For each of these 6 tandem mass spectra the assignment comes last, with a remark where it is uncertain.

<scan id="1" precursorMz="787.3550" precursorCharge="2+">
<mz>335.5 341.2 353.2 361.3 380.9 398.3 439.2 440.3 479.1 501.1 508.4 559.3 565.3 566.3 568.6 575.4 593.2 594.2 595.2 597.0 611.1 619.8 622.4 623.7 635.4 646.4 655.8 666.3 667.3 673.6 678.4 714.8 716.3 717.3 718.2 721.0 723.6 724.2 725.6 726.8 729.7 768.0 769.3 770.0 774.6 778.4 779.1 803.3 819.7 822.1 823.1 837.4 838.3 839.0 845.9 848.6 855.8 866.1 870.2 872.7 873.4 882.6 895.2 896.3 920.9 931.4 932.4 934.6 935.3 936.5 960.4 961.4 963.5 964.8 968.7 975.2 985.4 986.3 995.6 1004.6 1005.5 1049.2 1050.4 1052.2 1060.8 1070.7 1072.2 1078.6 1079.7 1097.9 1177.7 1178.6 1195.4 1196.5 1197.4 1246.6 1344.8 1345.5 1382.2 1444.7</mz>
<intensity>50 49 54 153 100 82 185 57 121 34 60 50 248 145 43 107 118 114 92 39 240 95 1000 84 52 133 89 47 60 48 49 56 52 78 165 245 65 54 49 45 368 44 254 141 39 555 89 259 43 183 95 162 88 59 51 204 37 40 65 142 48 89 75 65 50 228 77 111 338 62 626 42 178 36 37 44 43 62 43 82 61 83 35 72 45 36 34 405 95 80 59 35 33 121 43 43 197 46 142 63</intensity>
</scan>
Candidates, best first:
#1 QTS[Phospho]VDDLLGGFWR	0.90
#2 QT[Phospho]SVDDLLGGFWR	0.10
Same sequence; the site is what is uncertain.
Matched peaks (best match): 361.3 = y2, 398.3 = b4-H3PO4, 479.1 = b4-NH3, 508.4 = y3, 565.3 = y4, 593.2 = b5-H2O, 622.4 = y5, 778.4 = parent-H2O^2, 848.6 = y7, 935.3 = b8-NH3, 936.5 = b8-NH3 13C, 963.5 = y8, 968.7 = b10-H3PO4, 1078.6 = y9, 1079.7 = y9 13C, 1177.7 = y10, 1178.6 = y10 13C, 1196.5 = b11-NH3, 1197.4 = b11-NH3 13C, 1246.6 = y11-H3PO4, 1344.8 = y11

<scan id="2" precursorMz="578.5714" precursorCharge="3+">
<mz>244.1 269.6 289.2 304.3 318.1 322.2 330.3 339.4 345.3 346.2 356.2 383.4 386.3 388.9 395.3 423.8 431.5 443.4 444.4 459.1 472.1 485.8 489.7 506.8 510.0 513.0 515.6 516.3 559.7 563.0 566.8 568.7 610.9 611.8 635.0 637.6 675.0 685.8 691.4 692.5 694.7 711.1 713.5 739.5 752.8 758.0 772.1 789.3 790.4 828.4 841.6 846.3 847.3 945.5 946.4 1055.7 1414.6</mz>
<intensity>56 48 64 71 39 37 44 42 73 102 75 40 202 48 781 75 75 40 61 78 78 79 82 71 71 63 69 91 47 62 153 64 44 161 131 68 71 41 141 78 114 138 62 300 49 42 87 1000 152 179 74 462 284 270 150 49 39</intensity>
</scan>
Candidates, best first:
#1 TGADDADEAVPGS[Phospho]PHSK	0.75
#2 TGADDADEAVPGSPHS[Phospho]K	0.25
Same sequence; the site is what is uncertain.
Matched peaks (best match): 345.3 = b4, 346.2 = y7-H3PO4^2, 395.3 = y7^2, 423.8 = b9^2, 635.0 = y5, 691.4 = y7-H3PO4, 739.5 = y15-H3PO4^2, 752.8 = y14^2, 789.3 = y7, 790.4 = y7 13C, 828.4 = b9-H2O, 846.3 = b9, 847.3 = b9 13C, 945.5 = b10, 946.4 = b10 13C

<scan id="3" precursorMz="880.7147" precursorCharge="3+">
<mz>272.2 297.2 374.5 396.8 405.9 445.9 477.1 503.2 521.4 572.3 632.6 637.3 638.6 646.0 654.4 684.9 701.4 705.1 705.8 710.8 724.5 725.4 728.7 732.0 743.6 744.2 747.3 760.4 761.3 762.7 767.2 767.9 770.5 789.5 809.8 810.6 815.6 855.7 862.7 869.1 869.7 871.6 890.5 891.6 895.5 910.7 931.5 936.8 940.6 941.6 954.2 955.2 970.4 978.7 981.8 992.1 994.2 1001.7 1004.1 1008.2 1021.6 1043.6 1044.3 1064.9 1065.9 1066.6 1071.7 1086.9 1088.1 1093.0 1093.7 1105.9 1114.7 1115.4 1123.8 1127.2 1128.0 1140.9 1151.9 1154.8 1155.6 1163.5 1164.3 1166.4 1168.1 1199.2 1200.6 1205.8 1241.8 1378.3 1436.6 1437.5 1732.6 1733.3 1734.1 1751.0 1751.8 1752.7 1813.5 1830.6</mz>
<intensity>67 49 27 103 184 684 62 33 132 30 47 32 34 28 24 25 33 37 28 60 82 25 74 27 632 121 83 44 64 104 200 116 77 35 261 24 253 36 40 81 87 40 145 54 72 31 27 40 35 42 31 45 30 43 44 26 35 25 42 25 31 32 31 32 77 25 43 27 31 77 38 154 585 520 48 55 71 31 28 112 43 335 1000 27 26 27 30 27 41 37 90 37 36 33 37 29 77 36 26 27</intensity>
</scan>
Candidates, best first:
#1 AATAPSGS[Phospho]ENGAVAIEEDPRPTS[Phospho]PR	0.55
#2 AATAPS[Phospho]GSENGAVAIEEDPRPTS[Phospho]PR	0.35
#3 AATAPSGS[Phospho]ENGAVAIEEDPRPT[Phospho]SPR	0.05
Same sequence; the site is what is uncertain.
Matched peaks (best match): 272.2 = y2, 297.2 = b4-H2O, 396.8 = y7-H3PO4^2, 445.9 = y7^2, 637.3 = y5, 724.5 = y12^2, 743.6 = y21-H3PO4^3 or y20^3, 760.4 = y14-H3PO4^2, 767.2 = y22-H3PO4^3, 809.8 = y14^2 or b17-H2O^2, 890.5 = y7, 891.6 = y7 13C, 1105.9 = y20-H2O^2, 1115.4 = y20^2, 1154.8 = y21-H2O^2 or y21-NH3^2, 1163.5 = y21^2, 1199.2 = y22^2, 1200.6 = y23-H3PO4^2

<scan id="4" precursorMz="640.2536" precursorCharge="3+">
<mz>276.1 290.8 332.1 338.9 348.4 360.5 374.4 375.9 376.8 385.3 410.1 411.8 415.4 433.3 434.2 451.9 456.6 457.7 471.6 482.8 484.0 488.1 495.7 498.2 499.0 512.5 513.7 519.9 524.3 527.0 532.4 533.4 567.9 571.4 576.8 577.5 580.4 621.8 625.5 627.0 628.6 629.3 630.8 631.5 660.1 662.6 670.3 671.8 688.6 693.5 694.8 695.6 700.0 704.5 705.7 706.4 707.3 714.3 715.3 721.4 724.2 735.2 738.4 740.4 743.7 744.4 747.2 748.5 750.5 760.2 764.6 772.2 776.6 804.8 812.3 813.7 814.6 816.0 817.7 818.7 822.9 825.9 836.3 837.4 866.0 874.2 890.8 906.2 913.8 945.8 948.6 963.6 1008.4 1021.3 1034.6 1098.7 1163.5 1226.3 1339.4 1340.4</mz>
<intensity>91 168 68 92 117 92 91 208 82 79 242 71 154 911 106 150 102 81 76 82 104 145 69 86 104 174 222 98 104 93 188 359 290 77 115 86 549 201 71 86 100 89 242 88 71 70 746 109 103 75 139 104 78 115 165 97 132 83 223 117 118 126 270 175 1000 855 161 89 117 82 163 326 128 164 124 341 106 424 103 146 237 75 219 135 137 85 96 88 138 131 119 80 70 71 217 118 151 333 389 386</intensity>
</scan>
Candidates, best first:
#1 FQPDPDS[Phospho]DDELFGSGGR	0.99
Matched peaks: 276.1 = b2, 290.8 = y6^2, 385.3 = b7-H3PO4^2, 411.8 = y8^2, 433.3 = y5, 434.2 = y5 13C, 488.1 = b4, 527.0 = y10^2, 580.4 = y6, 670.3 = b11^2, 693.5 = y7, 694.8 = b12-H3PO4^2, 743.7 = b12^2, 772.2 = b13^2, 816.0 = b14^2, 1226.3 = b10, 1339.4 = b11, 1340.4 = b11 13C

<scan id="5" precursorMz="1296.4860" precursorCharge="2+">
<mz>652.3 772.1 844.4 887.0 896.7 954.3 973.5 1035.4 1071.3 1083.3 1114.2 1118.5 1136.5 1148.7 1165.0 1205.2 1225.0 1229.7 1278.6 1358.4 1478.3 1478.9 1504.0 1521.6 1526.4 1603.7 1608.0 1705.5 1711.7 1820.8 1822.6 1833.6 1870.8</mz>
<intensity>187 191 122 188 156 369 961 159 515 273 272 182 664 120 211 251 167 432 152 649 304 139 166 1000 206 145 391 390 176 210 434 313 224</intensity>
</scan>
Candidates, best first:
#1 GLS[Phospho]AGLDDYVYEDNLDNDDDFM[Oxidation]	0.90
Matched peaks: 772.1 = y6, 887.0 = y7, 954.3 = b9-H2O, 973.5 = b10-H3PO4, 1071.3 = b10, 1114.2 = y9, 1136.5 = b11-H3PO4, 1358.4 = y11, 1478.3 = b13, 1521.6 = y12, 1705.5 = b15, 1820.8 = b16

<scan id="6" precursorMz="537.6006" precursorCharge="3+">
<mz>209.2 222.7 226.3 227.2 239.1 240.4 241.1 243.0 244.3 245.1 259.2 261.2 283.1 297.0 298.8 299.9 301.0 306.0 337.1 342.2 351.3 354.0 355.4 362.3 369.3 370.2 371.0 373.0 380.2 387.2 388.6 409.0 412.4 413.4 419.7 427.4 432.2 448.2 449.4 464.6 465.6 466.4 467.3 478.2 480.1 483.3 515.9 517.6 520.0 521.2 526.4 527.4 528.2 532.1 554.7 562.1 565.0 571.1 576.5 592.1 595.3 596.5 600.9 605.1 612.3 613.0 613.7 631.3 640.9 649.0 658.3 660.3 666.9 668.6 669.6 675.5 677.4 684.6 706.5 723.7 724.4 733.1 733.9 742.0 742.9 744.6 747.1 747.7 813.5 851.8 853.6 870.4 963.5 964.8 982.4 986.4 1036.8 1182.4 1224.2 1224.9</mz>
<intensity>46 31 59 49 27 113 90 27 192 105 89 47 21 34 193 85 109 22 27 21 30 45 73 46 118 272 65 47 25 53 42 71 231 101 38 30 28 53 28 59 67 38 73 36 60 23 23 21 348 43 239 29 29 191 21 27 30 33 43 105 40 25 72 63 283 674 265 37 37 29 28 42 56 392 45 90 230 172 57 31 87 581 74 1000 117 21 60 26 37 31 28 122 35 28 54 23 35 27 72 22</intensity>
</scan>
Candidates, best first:
#1 KEEPKEEEEAPAPK	0.99
Matched peaks: 241.1 = b2-NH3, 244.3 = y2, 369.3 = b3-H2O, 370.2 = b3-NH3, 387.2 = b3, 412.4 = y4, 483.3 = y5, 612.3 = y6 or b5, 613.0 = y11^2, 668.6 = y12-H2O^2, 675.5 = b12-H2O^2, 677.4 = y12^2, 684.6 = b12^2, 733.1 = b13^2, 742.0 = y13^2, 870.4 = y8 or b7

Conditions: Phosphopeptide-enriched digests of Chlamydomonas cells analysed by LC-MS/MS on an LTQ Orbitrap. Enzyme: trypsin. The spectra were recorded on LTQ Orbitrap. Low-resolution MS/MS; allow 0.5 m/z on fragment masses.